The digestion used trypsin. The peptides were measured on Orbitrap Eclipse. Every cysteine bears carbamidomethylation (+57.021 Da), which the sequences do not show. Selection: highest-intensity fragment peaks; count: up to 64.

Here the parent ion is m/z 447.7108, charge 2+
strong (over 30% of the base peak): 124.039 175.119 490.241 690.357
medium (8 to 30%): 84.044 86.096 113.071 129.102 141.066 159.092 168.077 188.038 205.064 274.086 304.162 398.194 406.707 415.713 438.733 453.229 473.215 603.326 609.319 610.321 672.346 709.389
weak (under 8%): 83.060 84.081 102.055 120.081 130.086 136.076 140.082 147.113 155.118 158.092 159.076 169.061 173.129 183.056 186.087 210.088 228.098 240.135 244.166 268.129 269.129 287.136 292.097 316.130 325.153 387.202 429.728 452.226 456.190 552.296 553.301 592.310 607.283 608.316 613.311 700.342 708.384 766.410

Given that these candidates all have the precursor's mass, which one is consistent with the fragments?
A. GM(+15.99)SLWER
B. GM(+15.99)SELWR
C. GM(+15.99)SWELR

A

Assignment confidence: almost certain
Marked peaks: 84.04 immonium E-H2O; 86.10 immonium L/I; 102.06 immonium E; 141.07 b2-CH4SO; 158.09 y1-NH3; 159.09 immonium W; 175.12 y1; 205.06 b2; 228.10 b3-CH4SO; 274.09 b3-H2O; 287.14 y2-NH3; 292.10 b3; 304.16 y2; 316.13 internal WE; 387.20 internal SLW; 415.71 p-CH4SO^2; 473.22 y3-NH3; 490.24 y3; 603.33 y4; 672.35 y5-H2O; 690.36 y5